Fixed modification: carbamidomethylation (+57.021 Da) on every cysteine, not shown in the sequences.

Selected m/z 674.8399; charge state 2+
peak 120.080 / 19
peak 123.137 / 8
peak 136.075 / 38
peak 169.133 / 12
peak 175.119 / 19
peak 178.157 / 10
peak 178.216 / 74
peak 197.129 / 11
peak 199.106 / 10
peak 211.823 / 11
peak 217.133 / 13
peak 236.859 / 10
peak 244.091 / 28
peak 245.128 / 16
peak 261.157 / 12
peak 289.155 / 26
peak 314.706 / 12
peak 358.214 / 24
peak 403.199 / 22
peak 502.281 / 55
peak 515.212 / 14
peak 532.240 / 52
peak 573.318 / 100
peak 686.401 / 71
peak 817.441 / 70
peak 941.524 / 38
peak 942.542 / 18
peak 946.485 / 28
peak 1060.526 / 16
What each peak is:
175.119 y1 +R
502.281 y4 +PVM
573.318 y5 +A
686.401 y6 +I
817.441 y7 +M
946.485 y8 +E
1060.526 y9 +N
289.155 b2 +[Formyl]-FL
403.199 b3 +N
532.240 b4 +E
515.212 b4-NH3
261.157 a2
169.133 internal PV-CO
197.129 internal PV
244.091 internal NE
120.080 F immonium
Putative peptide: [Formyl]-FLNEMIAPVMR, 0.90
Modified residues: formylation on the N-terminus | Calculated monoisotopic mass: 1347.6679 Da | Precursor error: -2.0 ppm | Bonds covered: 7 of 10 | From protein: Prenylcysteine oxidase 1 (PCYOX1, Q9UHG3) | Protein's organism: Homo sapiens | Precursor neutral mass: 1347.665 Da

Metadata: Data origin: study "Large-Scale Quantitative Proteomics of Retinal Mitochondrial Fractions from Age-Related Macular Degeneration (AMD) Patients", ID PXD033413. In terms of species, the sample is from Homo sapiens. Conditions of this sample: material: retinal pigment epithelium, organelle-enriched fraction; clinical group: no AMD (Minnesota Grading System stage 1). Proteins were subjected to digestion with trypsin. Data acquired on Orbitrap Fusion Lumos.